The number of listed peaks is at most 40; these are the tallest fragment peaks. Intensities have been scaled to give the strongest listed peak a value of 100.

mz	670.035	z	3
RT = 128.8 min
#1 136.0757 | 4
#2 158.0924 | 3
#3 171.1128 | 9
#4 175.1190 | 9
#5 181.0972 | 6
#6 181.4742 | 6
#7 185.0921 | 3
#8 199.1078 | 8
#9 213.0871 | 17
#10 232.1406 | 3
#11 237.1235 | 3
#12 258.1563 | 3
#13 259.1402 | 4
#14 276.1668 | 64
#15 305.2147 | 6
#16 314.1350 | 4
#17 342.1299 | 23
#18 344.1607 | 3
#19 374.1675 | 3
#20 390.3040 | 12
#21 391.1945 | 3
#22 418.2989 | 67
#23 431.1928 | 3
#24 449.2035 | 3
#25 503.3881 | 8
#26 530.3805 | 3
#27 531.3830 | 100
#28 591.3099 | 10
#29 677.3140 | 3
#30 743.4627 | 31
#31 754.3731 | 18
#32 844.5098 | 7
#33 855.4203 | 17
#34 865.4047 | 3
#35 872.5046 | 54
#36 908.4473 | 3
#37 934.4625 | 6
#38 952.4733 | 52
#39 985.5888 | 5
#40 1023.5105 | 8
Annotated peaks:
175.1190 y1
276.1668 y2
391.1945 y3
591.3099 y5
754.3731 y6
855.4203 y7
952.4733 y8
1023.5105 y9
418.2989 b1
531.3830 b2
743.4627 b4
872.5046 b5
985.5888 b6
158.0924 y1-17
258.1563 y2-18
259.1402 y2-17
374.1675 y3-17
934.4625 y8-18
390.3040 a1
503.3881 a2
844.5098 a5
171.1128 PT-28 internal
181.0972 PT-18 internal
185.0921 PD-28 internal
199.1078 PT internal
213.0871 PD internal
342.1299 PDE internal
449.2035 PTYS internal
677.3140 PTYSLD internal
136.0757 Imm-Y
305.2147 intact tag
Proposed sequence: (tmtpro)-LIPDELAPTYSLDTR - firm, 99%
Modified residues: a TMTpro tag on the N-terminus
Calculated monoisotopic mass: 2007.0849 Da
Explained intensity: 95%
Bonds covered: 12 of 14
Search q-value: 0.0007
Protein: Echinoderm microtubule-associated protein-like 2 (Eml2, Q7TNG5)
Residues: 33-47
Species: Mus musculus
Precursor neutral mass: 2007.083 Da
Order not fixed by the main ion series: P3-D4, S11-L12

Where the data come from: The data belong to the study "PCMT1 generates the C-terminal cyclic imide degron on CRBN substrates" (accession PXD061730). Organisms in this study: Homo sapiens and Mus musculus. Sample conditions: run type: fraction series; material: hippocampus; tmt channels: wild type and Crbn knockout mice (4 each); fraction: 7. The proteins had been digested by trypsin. Data were collected with HCD fragmentation on Orbitrap Eclipse.